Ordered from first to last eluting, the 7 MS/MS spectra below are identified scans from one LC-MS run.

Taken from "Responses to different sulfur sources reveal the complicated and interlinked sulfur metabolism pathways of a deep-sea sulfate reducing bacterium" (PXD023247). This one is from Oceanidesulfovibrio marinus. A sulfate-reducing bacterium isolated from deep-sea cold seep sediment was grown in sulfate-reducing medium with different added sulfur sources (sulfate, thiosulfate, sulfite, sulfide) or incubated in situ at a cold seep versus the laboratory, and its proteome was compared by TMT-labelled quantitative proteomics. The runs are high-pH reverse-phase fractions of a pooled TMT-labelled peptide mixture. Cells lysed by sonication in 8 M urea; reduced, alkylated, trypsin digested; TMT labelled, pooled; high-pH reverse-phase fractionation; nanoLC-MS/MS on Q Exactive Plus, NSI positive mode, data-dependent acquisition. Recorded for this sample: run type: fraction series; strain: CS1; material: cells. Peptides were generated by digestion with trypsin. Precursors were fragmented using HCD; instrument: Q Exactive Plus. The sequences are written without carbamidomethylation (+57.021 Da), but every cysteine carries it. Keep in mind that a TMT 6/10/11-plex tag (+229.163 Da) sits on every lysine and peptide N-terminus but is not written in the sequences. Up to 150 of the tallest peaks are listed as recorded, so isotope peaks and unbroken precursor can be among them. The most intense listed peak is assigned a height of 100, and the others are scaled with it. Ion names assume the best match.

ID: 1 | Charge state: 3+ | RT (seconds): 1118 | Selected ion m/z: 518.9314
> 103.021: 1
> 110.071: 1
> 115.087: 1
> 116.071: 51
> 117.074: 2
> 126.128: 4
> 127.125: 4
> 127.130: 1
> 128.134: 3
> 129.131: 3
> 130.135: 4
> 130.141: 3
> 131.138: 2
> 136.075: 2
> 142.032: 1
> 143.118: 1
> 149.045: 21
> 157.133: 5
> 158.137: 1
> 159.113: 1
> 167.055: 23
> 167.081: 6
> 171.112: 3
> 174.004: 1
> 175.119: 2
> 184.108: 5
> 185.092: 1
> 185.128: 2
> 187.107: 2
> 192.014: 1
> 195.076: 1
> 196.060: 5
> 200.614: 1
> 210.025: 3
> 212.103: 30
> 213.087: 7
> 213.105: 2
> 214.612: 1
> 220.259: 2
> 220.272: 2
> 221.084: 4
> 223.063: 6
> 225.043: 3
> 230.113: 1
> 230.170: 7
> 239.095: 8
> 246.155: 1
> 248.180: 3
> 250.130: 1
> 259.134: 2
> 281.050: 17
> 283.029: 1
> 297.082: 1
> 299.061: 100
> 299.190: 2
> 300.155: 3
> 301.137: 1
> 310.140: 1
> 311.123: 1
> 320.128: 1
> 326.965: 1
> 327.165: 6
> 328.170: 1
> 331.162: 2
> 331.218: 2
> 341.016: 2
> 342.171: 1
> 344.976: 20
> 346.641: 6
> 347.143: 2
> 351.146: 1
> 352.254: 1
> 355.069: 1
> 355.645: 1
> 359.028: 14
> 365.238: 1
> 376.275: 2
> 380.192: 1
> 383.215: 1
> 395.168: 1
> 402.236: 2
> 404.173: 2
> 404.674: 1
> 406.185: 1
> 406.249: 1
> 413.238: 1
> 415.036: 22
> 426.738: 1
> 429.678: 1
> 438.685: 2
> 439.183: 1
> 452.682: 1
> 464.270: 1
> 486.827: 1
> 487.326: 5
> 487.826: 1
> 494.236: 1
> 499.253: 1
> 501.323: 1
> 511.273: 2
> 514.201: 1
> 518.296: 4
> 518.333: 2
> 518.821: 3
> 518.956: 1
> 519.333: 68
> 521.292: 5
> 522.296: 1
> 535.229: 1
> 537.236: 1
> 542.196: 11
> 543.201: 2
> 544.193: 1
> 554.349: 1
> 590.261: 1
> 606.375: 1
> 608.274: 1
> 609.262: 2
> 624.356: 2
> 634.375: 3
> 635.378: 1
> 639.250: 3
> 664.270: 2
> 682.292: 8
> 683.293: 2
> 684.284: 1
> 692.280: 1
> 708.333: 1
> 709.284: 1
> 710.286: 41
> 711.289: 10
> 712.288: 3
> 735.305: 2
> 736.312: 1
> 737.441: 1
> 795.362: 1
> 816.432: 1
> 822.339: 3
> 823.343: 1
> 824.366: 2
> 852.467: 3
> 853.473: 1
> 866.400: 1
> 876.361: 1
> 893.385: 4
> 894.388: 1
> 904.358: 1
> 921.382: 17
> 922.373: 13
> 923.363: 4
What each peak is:
175.119: y1
246.155: y2
406.185: y3
535.229: y4
664.270: y5
735.305: y6
822.339: y7
464.270: b2
521.292: b3
634.375: b4
365.238: a1
606.375: a4
136.075: Imm-Y
230.170: tag ion
126.128: reporter ion
127.125: reporter ion
127.130: reporter ion
128.134: reporter ion
129.131: reporter ion
130.135: reporter ion
130.141: reporter ion
131.138: reporter ion
522.296: b3 13C
635.378: b4 13C
736.312: y6 13C
823.343: y7 13C
Proposed sequence: YAGIVSAEECAR, probability 90%

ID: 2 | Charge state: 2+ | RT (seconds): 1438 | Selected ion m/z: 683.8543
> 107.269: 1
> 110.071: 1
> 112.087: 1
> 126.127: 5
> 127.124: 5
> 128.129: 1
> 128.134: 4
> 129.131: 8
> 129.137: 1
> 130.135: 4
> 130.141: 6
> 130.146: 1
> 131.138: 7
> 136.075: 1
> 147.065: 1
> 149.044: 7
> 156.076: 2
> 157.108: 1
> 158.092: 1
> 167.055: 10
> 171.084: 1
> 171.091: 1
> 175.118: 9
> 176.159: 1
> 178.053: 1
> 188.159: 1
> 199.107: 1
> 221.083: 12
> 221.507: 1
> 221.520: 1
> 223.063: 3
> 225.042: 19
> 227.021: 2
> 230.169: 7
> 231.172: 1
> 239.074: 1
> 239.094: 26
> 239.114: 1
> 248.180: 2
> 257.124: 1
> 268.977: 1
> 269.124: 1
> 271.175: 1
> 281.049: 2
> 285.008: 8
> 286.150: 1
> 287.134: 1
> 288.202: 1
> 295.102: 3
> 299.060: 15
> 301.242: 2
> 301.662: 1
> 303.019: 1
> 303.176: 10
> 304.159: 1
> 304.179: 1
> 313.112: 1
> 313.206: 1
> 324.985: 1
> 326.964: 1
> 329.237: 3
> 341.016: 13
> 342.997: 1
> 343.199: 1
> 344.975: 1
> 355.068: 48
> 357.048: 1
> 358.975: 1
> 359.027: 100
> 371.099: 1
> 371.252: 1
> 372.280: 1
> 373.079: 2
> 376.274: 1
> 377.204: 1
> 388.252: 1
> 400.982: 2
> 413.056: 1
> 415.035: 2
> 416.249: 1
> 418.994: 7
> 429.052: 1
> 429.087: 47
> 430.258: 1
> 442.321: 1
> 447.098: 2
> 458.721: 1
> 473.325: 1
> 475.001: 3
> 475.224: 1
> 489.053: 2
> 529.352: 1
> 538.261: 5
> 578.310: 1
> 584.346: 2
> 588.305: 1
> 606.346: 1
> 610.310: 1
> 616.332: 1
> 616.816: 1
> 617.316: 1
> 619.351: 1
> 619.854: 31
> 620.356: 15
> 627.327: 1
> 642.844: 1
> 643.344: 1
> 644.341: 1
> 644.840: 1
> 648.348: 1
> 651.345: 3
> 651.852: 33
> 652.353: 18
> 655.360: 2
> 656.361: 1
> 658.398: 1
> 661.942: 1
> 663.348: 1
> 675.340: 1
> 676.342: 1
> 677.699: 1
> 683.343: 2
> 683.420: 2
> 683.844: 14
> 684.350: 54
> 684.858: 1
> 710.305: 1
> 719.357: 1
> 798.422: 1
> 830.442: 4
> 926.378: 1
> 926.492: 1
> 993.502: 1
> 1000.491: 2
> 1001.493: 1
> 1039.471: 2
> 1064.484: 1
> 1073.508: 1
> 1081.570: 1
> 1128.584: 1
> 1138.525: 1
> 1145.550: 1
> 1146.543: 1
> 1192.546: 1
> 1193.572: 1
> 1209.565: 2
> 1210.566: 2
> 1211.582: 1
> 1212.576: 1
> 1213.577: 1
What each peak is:
175.118: y1
288.202: y2
648.348: y5
377.204: b1
719.357: b4
157.108: y1-H2O
158.092: y1-NH3
271.175: y2-NH3
655.360: b4-CH4SO
651.852: prec-CH4SO^2
675.340: prec-NH3^2
112.087: Imm-R-NH3
230.169: tag ion
126.127: reporter ion
127.124: reporter ion
128.129: reporter ion
128.134: reporter ion
129.131: reporter ion
129.137: reporter ion
130.135: reporter ion
130.141: reporter ion
130.146: reporter ion
131.138: reporter ion
231.172: tag ion 13C
652.353: prec-CH4SO^2 13C
656.361: b4-CH4SO 13C
Proposed sequence: M[Oxidation]LNDM[Oxidation]NVLR, probability 90%

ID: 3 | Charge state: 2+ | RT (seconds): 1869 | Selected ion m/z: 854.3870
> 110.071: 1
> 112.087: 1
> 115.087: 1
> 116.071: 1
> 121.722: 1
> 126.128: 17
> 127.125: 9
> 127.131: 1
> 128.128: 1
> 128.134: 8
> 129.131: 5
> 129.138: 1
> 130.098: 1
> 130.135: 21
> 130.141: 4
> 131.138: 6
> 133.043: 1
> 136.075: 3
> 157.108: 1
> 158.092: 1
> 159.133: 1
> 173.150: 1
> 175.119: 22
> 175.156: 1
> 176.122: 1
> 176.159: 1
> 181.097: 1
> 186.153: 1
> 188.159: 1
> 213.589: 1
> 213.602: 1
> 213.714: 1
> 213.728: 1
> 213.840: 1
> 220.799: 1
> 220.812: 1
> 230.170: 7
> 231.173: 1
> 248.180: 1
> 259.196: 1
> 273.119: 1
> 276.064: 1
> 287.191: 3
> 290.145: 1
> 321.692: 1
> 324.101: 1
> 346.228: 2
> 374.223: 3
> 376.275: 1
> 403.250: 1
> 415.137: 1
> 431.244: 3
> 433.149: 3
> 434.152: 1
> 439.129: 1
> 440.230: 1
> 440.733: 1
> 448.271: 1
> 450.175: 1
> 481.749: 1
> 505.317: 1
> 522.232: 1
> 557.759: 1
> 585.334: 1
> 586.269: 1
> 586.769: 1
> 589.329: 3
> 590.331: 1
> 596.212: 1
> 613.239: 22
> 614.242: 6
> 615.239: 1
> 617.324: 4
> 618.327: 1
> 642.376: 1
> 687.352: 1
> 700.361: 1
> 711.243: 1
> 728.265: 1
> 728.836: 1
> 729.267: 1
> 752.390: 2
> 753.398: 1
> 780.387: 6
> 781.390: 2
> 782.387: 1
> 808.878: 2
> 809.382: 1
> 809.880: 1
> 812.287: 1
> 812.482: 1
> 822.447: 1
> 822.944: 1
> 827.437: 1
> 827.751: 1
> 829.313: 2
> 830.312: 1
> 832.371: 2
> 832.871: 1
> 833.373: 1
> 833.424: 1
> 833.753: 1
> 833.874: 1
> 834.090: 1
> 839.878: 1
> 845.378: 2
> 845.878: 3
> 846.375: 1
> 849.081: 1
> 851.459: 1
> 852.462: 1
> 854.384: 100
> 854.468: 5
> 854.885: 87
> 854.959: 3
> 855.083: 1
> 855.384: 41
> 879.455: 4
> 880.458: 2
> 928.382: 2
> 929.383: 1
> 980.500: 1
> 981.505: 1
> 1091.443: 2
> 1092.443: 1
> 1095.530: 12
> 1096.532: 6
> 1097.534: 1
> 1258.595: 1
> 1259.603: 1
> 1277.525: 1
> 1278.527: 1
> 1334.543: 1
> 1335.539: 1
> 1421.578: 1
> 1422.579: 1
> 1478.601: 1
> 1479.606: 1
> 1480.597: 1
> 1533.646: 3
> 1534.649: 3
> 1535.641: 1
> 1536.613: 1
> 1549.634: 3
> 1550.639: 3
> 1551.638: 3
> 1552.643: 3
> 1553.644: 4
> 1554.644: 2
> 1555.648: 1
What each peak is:
175.119: y1
290.145: y2
450.175: y3
613.239: y4
728.265: y5
829.313: y6
928.382: y7
1091.443: y8
1277.525: y9
1334.543: y10
1421.578: y11
287.191: b1
374.223: b2
431.244: b3
617.324: b4
780.387: b5
879.455: b6
980.500: b7
1095.530: b8
1258.595: b9
1533.646: b11
157.108: y1-H2O
158.092: y1-NH3
273.119: y2-NH3
433.149: y3-NH3
596.212: y4-NH3
711.243: y5-NH3
812.287: y6-NH3
259.196: a1
346.228: a2
403.250: a3
589.329: a4
752.390: a5
851.459: a6
845.378: prec-H2O^2
854.384: prec^2
276.064: internal CD
324.101: internal YC
439.129: internal DYC
112.087: Imm-R-NH3
133.043: Imm-C(cam)
136.075: Imm-Y
230.170: tag ion
126.128: reporter ion
127.125: reporter ion
127.131: reporter ion
128.128: reporter ion
128.134: reporter ion
129.131: reporter ion
129.138: reporter ion
130.135: reporter ion
130.141: reporter ion
131.138: reporter ion
176.122: y1 13C
231.173: tag ion 13C
434.152: y3-NH3 13C
590.331: a4 13C
614.242: y4 13C
615.239: y4 13C2
618.327: b4 13C
729.267: y5 13C
753.398: a5 13C
781.390: b5 13C
782.387: b5 13C2
830.312: y6 13C
845.878: prec-H2O^2 13C
846.375: prec-H2O^2 13C2
852.462: a6 13C
854.885: prec^2 13C
855.384: prec^2 13C2
880.458: b6 13C
929.383: y7 13C
981.505: b7 13C
1092.443: y8 13C
1096.532: b8 13C
1097.534: b8 13C2
1259.603: b9 13C
1278.527: y9 13C
1335.539: y10 13C
1422.579: y11 13C
1534.649: b11 13C
1535.641: b11 13C2
Proposed sequence: GSGWYVTDYCDR, probability 99%
Likely co-fragmented peptide: AFHDGNQDGLGDFM[Oxidation]GLHEK, 3+, precursor 854.75. Ions: y1 376.275, y2 505.317, b3 585.334, y3 642.376, b4 700.361, y5 812.482

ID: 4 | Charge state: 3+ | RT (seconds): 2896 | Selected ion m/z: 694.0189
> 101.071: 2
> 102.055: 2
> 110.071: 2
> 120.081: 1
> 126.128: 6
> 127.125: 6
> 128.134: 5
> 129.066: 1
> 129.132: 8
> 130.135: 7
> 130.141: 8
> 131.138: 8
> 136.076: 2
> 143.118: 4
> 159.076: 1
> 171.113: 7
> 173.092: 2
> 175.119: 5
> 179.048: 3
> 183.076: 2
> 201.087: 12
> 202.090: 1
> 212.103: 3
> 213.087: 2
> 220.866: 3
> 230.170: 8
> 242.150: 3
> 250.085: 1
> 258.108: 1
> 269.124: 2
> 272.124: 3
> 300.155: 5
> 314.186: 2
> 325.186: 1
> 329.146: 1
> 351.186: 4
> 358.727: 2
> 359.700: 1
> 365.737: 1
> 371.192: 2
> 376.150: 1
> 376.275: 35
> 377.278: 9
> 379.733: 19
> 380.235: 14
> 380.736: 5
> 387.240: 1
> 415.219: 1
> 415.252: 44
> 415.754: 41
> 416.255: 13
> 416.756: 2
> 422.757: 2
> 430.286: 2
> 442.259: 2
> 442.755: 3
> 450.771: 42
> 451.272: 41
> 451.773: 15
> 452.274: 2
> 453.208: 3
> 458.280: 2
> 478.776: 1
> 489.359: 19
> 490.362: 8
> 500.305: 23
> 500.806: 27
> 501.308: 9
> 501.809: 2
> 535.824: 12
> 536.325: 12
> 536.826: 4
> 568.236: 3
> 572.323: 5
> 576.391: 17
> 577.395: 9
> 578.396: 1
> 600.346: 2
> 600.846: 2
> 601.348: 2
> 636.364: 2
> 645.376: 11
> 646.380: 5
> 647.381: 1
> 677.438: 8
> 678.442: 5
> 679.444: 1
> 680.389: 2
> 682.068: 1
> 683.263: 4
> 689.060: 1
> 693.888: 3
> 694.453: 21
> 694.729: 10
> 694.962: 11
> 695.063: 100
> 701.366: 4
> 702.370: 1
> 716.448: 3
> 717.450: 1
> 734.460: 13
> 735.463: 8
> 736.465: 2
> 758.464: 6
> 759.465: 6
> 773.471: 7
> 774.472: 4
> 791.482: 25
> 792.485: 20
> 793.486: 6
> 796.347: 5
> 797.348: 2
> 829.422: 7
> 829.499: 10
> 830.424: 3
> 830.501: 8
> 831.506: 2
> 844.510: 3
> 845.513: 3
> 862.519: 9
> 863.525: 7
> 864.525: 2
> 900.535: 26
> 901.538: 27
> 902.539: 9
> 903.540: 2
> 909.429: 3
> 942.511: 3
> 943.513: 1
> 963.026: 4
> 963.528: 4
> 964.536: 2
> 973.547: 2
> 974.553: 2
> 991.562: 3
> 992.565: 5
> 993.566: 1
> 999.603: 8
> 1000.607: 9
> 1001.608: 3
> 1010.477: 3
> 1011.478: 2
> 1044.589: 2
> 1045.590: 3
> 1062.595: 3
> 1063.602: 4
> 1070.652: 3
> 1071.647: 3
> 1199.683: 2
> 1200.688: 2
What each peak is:
175.119: y1
453.208: y3
568.236: y4
683.263: y5
796.347: y6
909.429: y7
1010.477: y8
458.280: b2
572.323: b3
701.366: b4
829.422: b5
942.511: b6
430.286: a2
101.071: Imm-Q
102.055: Imm-E
136.076: Imm-Y
230.170: tag ion
126.128: reporter ion
127.125: reporter ion
128.134: reporter ion
129.132: reporter ion
130.135: reporter ion
130.141: reporter ion
131.138: reporter ion
702.370: b4 13C
797.348: y6 13C
830.424: b5 13C
943.513: b6 13C
1011.478: y8 13C
Proposed sequence: EVNEQLQTLIDDYDR, probability 90%

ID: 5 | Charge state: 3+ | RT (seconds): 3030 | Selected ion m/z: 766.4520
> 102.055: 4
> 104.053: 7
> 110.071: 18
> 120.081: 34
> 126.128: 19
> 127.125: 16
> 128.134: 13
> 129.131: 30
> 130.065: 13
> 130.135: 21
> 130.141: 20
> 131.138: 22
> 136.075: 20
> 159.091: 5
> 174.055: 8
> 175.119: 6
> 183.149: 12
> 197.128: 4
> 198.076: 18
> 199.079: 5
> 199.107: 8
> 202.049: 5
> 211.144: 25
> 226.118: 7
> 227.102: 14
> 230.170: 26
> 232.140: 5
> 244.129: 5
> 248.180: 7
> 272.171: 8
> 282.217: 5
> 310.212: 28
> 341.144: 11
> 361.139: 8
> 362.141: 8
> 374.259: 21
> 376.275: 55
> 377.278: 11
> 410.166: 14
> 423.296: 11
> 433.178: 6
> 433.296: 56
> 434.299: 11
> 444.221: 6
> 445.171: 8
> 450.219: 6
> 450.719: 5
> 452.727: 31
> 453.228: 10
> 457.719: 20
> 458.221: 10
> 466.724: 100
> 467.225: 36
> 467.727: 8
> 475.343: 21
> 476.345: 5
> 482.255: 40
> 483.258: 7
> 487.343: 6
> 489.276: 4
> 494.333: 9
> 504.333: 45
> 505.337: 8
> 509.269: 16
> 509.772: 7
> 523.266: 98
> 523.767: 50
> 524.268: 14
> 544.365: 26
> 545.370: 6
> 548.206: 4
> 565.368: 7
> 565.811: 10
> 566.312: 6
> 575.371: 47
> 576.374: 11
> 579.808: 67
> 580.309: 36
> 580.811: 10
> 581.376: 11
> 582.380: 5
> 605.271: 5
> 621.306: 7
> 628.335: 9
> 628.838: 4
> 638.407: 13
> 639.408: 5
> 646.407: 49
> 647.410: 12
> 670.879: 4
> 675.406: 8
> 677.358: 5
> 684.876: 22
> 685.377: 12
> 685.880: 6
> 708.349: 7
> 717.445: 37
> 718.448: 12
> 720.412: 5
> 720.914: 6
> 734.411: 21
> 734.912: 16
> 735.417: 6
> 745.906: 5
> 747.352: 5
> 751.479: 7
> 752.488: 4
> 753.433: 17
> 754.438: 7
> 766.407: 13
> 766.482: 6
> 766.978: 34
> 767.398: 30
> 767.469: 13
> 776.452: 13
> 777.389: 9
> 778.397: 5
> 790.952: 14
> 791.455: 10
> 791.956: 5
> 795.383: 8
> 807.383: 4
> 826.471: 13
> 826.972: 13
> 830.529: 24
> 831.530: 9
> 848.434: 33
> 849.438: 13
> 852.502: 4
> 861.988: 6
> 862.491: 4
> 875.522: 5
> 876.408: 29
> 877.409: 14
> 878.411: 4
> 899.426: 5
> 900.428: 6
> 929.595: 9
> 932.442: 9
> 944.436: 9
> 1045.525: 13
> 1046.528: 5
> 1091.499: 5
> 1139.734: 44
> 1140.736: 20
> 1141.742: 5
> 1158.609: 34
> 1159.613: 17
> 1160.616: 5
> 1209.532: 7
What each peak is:
376.275: y1
433.296: y2
504.333: y3
575.371: y4
646.407: y5
717.445: y6
830.529: y7
929.595: y8
1139.734: y10
482.255: b2
708.349: b4
795.383: b5
932.442: b6
466.724: b6^2
1045.525: b7
523.266: b7^2
1158.609: b8
579.808: b8^2
628.335: b9^2
684.876: b10^2
734.411: b11^2
790.952: b12^2
826.471: b13^2
861.988: b14^2
457.719: b6-H2O^2
183.149: internal IP-CO
199.107: internal PE-CO
211.144: internal IP
227.102: internal PE
310.212: internal PLV
423.296: internal IPLV
467.225: internal ESHL
494.333: internal PLVLA
565.368: internal PLVLAA
677.358: internal PESHLI
102.055: Imm-E
110.071: Imm-H
230.170: tag ion
126.128: reporter ion
127.125: reporter ion
128.134: reporter ion
129.131: reporter ion
130.135: reporter ion
130.141: reporter ion
131.138: reporter ion
377.278: y1 13C
434.299: y2 13C
458.221: b6-H2O^2 13C
483.258: b2 13C
505.337: y3 13C
523.767: b7^2 13C
524.268: b7^2 13C2
576.374: y4 13C
580.309: b8^2 13C
580.811: b8^2 13C2
628.838: b9^2 13C
647.410: y5 13C
685.377: b10^2 13C
685.880: b10^2 13C2
718.448: y6 13C
734.912: b11^2 13C
735.417: b11^2 13C2
791.455: b12^2 13C
791.956: b12^2 13C2
826.972: b13^2 13C
831.530: y7 13C
862.491: b14^2 13C
1046.528: b7 13C
1140.736: y10 13C
1141.742: y10 13C2
1159.613: b8 13C
1160.616: b8 13C2
Proposed sequence: HDPESHLIPLVLAAAAGK, probability 99%

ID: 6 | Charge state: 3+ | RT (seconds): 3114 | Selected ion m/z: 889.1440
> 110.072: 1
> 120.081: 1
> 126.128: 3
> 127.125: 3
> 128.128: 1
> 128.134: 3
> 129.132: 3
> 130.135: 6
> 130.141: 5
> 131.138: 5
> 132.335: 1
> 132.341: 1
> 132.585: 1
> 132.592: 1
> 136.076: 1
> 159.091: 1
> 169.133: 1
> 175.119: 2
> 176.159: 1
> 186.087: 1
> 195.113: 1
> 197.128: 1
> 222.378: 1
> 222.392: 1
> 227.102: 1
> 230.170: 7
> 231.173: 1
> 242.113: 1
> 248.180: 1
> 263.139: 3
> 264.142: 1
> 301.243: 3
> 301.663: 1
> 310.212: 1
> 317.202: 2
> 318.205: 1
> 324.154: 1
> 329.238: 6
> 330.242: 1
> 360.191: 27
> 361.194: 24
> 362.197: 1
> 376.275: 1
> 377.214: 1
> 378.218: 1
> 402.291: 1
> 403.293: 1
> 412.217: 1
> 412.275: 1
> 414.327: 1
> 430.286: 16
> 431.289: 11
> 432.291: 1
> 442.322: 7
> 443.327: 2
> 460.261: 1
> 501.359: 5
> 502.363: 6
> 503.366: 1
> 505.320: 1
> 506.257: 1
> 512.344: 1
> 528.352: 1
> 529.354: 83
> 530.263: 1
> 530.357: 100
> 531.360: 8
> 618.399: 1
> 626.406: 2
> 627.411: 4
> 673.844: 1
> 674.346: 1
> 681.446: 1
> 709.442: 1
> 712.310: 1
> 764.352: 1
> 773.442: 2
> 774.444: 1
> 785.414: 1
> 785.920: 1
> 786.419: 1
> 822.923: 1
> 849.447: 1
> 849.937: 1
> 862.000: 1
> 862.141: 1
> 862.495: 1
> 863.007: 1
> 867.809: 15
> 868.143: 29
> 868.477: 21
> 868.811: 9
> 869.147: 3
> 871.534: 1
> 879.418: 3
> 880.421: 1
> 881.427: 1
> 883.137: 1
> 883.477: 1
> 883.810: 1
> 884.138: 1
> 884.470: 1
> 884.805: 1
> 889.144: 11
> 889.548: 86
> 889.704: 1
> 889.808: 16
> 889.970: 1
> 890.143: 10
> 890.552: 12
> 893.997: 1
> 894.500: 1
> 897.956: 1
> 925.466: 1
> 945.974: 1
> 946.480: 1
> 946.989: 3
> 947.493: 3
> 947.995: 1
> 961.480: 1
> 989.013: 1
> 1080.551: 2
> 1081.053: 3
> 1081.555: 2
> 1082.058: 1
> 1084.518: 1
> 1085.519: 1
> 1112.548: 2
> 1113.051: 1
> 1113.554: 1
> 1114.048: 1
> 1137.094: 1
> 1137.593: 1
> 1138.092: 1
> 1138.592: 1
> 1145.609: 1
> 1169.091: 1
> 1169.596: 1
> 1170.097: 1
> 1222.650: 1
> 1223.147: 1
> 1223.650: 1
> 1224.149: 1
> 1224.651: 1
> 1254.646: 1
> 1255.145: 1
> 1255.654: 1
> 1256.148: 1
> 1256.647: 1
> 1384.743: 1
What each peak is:
175.119: y1
377.214: y3
506.257: y4
879.418: y7
785.414: y10^2
849.937: y11^2
946.989: y13^2
1112.548: y16^2
1169.091: y17^2
329.238: b1
442.322: b2
626.406: b4
773.442: b5
893.997: b11^2
360.191: y3-NH3
764.352: y6-H2O
1080.551: y16-CH4SO^2
1137.094: y17-CH4SO^2
709.442: b5-CH4SO
301.243: a1
414.327: a2
867.809: prec-CH4SO^3
883.137: prec-H2O^3
889.144: prec^3
120.081: Imm-F
159.091: Imm-W
230.170: tag ion
126.128: reporter ion
127.125: reporter ion
128.128: reporter ion
128.134: reporter ion
129.132: reporter ion
130.135: reporter ion
130.141: reporter ion
131.138: reporter ion
231.173: tag ion 13C
330.242: b1 13C
378.218: y3 13C
443.327: b2 13C
774.444: b5 13C
785.920: y10^2 13C
786.419: y10^2 13C2
868.143: prec-CH4SO^3 13C
868.477: prec-CH4SO^3 13C2
868.811: prec-CH4SO^3 13C3
880.421: y7 13C
881.427: y7 13C2
883.477: prec-H2O^3 13C
883.810: prec-H2O^3 13C2
884.138: prec-H2O^3 13C3
894.500: b11^2 13C
947.493: y13^2 13C
947.995: y13^2 13C2
1081.053: y16-CH4SO^2 13C
1081.555: y16-CH4SO^2 13C2
1082.058: y16-CH4SO^2 13C3
1113.051: y16^2 13C
1113.554: y16^2 13C2
1114.048: y16^2 13C3
1137.593: y17-CH4SO^2 13C
1138.092: y17-CH4SO^2 13C2
1138.592: y17-CH4SO^2 13C3
1169.596: y17^2 13C
1170.097: y17^2 13C2
Proposed sequence: VLPSM[Oxidation]PPEWFKPFEETTR, probability 90%

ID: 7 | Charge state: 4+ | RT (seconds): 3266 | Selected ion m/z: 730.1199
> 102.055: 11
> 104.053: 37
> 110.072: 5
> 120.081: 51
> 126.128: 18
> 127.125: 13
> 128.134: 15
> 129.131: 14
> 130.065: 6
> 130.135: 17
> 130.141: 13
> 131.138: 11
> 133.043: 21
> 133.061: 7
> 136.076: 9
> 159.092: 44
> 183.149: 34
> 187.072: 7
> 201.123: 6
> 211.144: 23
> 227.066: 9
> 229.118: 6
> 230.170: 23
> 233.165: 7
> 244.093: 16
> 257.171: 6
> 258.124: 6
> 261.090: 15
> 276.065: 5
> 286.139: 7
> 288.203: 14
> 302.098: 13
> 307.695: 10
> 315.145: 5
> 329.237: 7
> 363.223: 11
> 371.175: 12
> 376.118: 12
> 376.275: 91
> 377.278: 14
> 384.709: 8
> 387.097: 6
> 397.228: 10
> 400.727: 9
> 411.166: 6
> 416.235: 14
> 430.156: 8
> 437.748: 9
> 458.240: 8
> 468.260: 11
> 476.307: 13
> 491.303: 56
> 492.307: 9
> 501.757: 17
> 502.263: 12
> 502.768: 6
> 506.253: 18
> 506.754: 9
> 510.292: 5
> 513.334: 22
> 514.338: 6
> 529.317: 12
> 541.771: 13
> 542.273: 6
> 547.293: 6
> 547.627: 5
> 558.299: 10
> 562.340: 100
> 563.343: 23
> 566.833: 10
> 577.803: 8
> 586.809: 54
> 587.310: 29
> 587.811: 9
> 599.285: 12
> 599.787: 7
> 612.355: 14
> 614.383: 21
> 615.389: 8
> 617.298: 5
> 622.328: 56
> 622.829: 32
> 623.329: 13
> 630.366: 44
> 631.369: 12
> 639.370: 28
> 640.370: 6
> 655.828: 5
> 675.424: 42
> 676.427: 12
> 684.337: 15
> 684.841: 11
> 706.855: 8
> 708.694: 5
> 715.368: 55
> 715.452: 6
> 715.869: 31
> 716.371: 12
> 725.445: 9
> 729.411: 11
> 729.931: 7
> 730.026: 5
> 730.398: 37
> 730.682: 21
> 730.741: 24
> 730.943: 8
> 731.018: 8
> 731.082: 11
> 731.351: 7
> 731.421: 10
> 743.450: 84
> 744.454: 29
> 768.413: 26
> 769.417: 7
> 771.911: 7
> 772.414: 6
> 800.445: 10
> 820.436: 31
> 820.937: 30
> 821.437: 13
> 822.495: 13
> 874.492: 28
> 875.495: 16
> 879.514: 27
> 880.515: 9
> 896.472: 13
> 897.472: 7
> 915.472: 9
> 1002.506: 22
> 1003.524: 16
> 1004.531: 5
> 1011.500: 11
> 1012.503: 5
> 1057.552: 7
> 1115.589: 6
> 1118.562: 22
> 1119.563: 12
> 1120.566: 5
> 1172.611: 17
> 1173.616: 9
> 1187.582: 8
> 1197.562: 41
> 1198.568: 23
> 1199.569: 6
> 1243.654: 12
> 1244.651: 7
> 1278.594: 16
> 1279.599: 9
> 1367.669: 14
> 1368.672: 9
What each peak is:
376.275: y1
513.334: y2
257.171: y2^2
614.383: y3
307.695: y3^2
800.445: y5
400.727: y5^2
915.472: y6
458.240: y6^2
1002.506: y7
501.757: y7^2
1115.589: y8
558.299: y8^2
1172.611: y9
586.809: y9^2
1243.654: y10
622.328: y10^2
715.368: y11^2
771.911: y12^2
820.436: y13^2
547.293: y13^3
416.235: b2
529.317: b3
630.366: b4
743.450: b5
874.492: b6
1003.524: b7
1118.562: b8
1278.594: b9
577.803: y9-H2O^2
706.855: y11-NH3^2
612.355: b4-H2O
725.445: b5-H2O
715.452: a5
183.149: internal PL-CO
187.072: internal DA
201.123: internal LS
211.144: internal PL
229.118: internal DL
258.124: internal WA
261.090: internal ME
276.065: internal DC
302.098: internal DAD
315.145: internal WAG
371.175: internal CPL
376.118: internal MED
468.260: internal PLWA
102.055: Imm-E
104.053: Imm-M
110.072: Imm-H
133.043: Imm-C(cam)
159.092: Imm-W
230.170: tag ion
126.128: reporter ion
127.125: reporter ion
128.134: reporter ion
129.131: reporter ion
130.135: reporter ion
130.141: reporter ion
131.138: reporter ion
377.278: y1 13C
502.263: y7^2 13C
502.768: y7^2 13C2
514.338: y2 13C
547.627: y13^3 13C
587.310: y9^2 13C
587.811: y9^2 13C2
615.389: y3 13C
622.829: y10^2 13C
623.329: y10^2 13C2
631.369: b4 13C
715.869: y11^2 13C
716.371: y11^2 13C2
744.454: b5 13C
772.414: y12^2 13C
820.937: y13^2 13C
821.437: y13^2 13C2
875.495: b6 13C
1004.531: b7 13C
1119.563: b8 13C
1120.566: b8 13C2
1173.616: y9 13C
1244.651: y10 13C
1279.599: b9 13C
Proposed sequence: ADLTLMEDCPLWAGLSDADTHK, probability 99%
Likely co-fragmented peptide: VFYEQDADLGFLADK, 3+, precursor 730.39. Ions: b2 476.307, y2 491.303, y3 562.340, b3 639.370, y4 675.424, b4 768.413, y5 822.495, y6 879.514, b5 896.472, b6 1011.500, b8 1197.562, b10 1367.669